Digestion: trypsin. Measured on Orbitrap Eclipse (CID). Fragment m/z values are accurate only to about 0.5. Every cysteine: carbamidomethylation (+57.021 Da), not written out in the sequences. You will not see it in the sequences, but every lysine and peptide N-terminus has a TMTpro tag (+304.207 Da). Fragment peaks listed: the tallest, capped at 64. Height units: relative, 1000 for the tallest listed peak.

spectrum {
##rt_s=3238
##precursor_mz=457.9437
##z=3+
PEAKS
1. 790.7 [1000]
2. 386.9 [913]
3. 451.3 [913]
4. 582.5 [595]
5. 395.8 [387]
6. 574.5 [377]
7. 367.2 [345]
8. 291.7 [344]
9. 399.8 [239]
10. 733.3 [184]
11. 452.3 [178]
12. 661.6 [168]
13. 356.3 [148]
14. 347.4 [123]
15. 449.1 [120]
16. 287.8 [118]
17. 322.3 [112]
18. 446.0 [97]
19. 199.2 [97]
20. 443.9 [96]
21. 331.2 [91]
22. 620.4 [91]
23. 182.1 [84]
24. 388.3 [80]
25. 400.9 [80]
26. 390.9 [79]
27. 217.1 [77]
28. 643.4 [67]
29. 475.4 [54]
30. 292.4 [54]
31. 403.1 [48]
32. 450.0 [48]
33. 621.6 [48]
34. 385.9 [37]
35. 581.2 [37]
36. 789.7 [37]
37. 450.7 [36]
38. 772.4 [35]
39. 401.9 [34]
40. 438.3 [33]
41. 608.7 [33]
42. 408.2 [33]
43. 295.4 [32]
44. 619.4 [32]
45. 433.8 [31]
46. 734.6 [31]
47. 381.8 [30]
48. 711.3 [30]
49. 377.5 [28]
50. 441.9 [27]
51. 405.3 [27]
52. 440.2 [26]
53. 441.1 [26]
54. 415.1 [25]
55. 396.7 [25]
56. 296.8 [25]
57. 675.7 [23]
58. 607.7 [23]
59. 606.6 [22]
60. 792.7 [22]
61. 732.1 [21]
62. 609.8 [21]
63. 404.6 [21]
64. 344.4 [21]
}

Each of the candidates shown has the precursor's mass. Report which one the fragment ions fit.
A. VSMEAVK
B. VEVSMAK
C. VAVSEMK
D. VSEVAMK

C fits best. Compare the matched b and y ions: 4 for A, 2 for B, 12 for C and 7 for D.

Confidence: confident, 99%
What each peak is: [(287.8, "b3++"), (291.7, "y2++"), (322.3, "b4-H2O++"), (331.2, "b4++"), (356.3, "y3++"), (386.9, "b5-H2O++"), (395.8, "b5++"), (399.8, "y4++"), (451.3, "y1"), (452.3, "y1 iso1"), (475.4, "b2"), (574.5, "b3"), (582.5, "y2"), (661.6, "b4"), (790.7, "b5")]